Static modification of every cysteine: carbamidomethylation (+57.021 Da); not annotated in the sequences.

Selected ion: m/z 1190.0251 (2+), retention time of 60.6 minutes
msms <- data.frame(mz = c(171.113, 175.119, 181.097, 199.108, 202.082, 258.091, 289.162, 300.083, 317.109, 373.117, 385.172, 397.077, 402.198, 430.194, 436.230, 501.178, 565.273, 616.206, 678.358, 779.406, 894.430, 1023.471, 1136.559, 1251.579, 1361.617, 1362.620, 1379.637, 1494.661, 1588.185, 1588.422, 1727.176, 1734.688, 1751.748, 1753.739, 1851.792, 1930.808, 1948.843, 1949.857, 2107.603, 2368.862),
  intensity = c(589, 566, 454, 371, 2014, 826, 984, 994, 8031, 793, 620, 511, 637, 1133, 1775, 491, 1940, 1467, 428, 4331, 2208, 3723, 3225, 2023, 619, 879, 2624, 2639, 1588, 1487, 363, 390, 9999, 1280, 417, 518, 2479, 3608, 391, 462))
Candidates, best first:
1. SNDLPTPCDQDIEDTIEFNR 0.99
Calculated mass: 2378.0332 Da | Mass error: +1.0 ppm | Bonds covered: 16 of 19 | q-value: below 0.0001 | Order taken from the database: S1-N2, P5-T6, P7-C8
Assigned peaks: 175.119: y(1), 289.162: y(2), 436.230: y(3), 565.273: y(4), 678.358: y(5), 779.406: y(6), 894.430: y(7), 1023.471: y(8), 1136.559: y(9), 1251.579: y(10), 1379.637: y(11), 1494.661: y(12), 1751.748: y(14), 1949.857: y(16), 202.082: b(2), 317.109: b(3), 430.194: b(4), 1362.620: y(11)-NH3, 300.083: b(3)-NH3, 402.198: a(4), 171.113: internal PT-CO, 181.097: internal PT-H2O, 199.108: internal PT, 258.091: internal PC, 373.117: internal PCD, 501.178: internal PCDQ, 616.206: internal PCDQD

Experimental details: Sample species: Schistosoma mansoni. The study maps the proteins of the esophagus and gut of adult Schistosoma mansoni to find vaccine candidates targeted by protective immunity. Dissected esophageal fragments and male heads were compared by shotgun proteomics with the posterior third of the male body, used as a reference proteome for relative quantification. Conditions of this sample: material: esophageal fragment; time: adult, 45 days after mouse infection. The proteins were cleaved with trypsin.